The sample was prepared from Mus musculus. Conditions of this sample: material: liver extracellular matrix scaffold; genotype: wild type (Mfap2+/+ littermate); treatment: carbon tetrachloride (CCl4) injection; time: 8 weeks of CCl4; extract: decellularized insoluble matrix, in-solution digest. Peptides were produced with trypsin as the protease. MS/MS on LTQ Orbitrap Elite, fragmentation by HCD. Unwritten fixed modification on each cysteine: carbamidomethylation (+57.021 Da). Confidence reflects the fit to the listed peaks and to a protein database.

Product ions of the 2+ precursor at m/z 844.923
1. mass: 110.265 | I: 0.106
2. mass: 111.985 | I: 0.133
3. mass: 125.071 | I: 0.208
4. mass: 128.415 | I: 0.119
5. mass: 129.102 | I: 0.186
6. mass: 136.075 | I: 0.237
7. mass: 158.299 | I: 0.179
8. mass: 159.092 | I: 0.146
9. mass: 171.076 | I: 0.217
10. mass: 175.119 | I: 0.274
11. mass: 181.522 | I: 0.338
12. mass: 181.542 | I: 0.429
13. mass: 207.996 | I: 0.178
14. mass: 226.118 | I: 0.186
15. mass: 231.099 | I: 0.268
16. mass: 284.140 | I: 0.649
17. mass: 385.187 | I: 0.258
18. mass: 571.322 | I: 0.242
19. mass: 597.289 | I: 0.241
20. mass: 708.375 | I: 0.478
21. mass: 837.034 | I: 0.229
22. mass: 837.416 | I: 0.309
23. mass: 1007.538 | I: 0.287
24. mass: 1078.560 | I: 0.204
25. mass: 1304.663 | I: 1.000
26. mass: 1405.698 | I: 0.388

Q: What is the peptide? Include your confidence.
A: PWTPEAAVEHPEAVR, 0.99

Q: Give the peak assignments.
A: {"y(1)+": 175.12, "y(5)+": 571.32, "y(6)+": 708.38, "y(7)+": 837.42, "y(9)+": 1007.54, "y(10)+": 1078.56, "y(12)+": 1304.66, "y(13)+": 1405.70, "b(2)+": 284.14, "b(3)+": 385.19, "internal-PEAAVE": 597.29, "imm. W": 159.09}

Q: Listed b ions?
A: b2 and b3.

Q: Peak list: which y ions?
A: y1, y5, y6, y7, y9, y10, y12 and y13.

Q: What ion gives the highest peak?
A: m/z 1304.663 is due to y(12)+, that is, the last 12 residues (PEAAVEHPEAVR), charge 1+.

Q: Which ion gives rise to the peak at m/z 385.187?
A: The ion observed at m/z 385.187 is b(3)+. It represents the first 3 residues (PWT), charge 1+.